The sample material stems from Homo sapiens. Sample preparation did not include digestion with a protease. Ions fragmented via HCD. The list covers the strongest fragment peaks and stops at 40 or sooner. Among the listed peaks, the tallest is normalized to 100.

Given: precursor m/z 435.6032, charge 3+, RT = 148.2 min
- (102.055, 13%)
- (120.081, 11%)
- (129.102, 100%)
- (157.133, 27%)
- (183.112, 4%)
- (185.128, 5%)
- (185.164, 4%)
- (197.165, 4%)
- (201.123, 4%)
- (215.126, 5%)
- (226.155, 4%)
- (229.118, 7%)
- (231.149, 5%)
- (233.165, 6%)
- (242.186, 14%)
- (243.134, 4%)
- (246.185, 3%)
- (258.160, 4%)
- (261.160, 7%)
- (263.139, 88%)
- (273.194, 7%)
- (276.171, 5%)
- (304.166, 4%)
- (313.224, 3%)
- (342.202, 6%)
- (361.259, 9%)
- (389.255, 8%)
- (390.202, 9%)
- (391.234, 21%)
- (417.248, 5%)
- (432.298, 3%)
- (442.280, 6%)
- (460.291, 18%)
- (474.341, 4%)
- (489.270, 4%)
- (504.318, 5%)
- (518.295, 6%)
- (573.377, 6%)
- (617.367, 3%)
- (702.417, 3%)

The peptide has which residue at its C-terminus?
It is phenylalanine (F).

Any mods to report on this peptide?
Nope.

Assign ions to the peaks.
263.139 = y2 +PF, 391.234 = y3 +K, 504.318 = y4 +I, 185.128 = b2 +AI, 313.224 = b3 +K, 460.291 = b4 +F, 573.377 = b5 +L, 702.417 = b6 +E, 442.280 = b4-H2O, 157.133 = a2, 432.298 = a4, 201.123 = int(EV-CO), 226.155 = int(KP), 229.118 = int(EV), 233.165 = int(FL-CO), 242.186 = int(IK), 243.134 = int(LE), 261.160 = int(FL), 276.171 = int(KF), 342.202 = int(LEV), 389.255 = int(IKF), 390.202 = int(FLE), 489.270 = int(FLEV), 518.295 = int(KFLE), 102.055 = Imm-E, 120.081 = Imm-F

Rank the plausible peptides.
- AIKFLEVIKPF - near certain

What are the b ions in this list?
b2, b3, b4, b5 and b6.